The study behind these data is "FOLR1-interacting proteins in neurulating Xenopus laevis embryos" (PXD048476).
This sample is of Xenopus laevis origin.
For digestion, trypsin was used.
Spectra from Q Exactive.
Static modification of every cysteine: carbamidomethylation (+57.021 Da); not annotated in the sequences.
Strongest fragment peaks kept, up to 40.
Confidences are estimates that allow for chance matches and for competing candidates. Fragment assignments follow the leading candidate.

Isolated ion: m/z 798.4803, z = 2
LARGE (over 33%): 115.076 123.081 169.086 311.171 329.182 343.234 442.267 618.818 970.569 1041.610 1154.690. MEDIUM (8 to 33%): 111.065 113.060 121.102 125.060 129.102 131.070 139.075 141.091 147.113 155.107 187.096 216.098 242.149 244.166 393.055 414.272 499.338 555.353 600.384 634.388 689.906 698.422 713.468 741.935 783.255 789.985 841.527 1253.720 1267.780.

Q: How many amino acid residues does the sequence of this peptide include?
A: A total of 14 residues.

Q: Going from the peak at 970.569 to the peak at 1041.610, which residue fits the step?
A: The spacing comes out at 71.041. That corresponds to alanine (A), residue mass 71.037.

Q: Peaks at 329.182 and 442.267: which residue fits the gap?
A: With a residue mass of 113.084, leucine or isoleucine (L/I) matches the gap of 113.085.

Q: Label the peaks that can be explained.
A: {"147.113": "y1 +K", "343.234": "y3 +PV", "499.338": "y4 +R", "600.384": "y5 +T", "713.468": "y6 +L", "841.527": "y7 +Q", "970.569": "y8 +E", "1041.610": "y9 +A", "1154.690": "y10 +L", "1267.780": "y11 +I", "634.388": "y11^2", "698.422": "y12^2 +Q", "741.935": "y13^2 +S", "329.182": "b3 +LSQ", "442.267": "b4 +I", "555.353": "b5 +L", "1253.720": "b11", "129.102": "y1-18", "689.906": "y12-17^2", "311.171": "b3-18", "414.272": "a4", "216.098": "internal SQ", "242.149": "internal QI"}

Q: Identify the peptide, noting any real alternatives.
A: LSQILAEQLTRPVK
P(correct): 0.99

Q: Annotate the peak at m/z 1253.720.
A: The peak at m/z 1253.720 is assigned to b11, which represents the first 11 residues (LSQILAEQLTR), charge 1+.

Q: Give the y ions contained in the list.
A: y1, y3, y4, y5, y6, y7, y8, y9, y10, y11, y12 and y13.

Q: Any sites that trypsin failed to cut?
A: No.